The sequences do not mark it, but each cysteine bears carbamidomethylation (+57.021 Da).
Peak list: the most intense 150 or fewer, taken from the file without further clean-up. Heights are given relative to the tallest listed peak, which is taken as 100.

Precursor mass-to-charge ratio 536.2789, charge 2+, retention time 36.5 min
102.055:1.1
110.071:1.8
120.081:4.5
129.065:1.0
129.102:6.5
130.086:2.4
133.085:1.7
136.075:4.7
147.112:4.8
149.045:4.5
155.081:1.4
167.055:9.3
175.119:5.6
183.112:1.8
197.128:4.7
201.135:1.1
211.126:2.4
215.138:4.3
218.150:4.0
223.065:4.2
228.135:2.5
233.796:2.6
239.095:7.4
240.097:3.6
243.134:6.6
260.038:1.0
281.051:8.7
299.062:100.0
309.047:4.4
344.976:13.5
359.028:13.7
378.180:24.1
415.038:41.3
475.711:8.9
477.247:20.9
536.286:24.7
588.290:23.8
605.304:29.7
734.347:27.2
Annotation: 147.112 (y1), 218.150 (y2), 378.180 (y3), 477.247 (y4), 605.304 (y5), 734.347 (y6), 129.102 (y1-H2O), 130.086 (y1-NH3), 197.128 (a2), 102.055 (imm E)
Best candidate: [-17.0265]-QILEQVCAK
Reliability: very strong, 99%
Modifications: cyclisation to pyroglutamate on the N-terminus
Formula: C46H78N12O15S
Share of listed intensity explained: 29%
Bond coverage: 6 of 8
Protein: glutamate synthase (ferredoxin) (CHLRE_12g514050v5, A0A2K3D3L7)
Species: Chlamydomonas reinhardtii
Observed mass: 1070.543 Da
Residues the ladder does not order: Q1-L3

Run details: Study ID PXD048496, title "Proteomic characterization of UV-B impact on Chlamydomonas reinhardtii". The sample was prepared from Chlamydomonas reinhardtii. Recorded for this sample: material: cells, membrane-enriched pellet; treatment: control (UV-B blocked); time: 16 h; medium: High Salt Medium. Protein digestion was performed with trypsin. Acquisition was done on Q Exactive HF.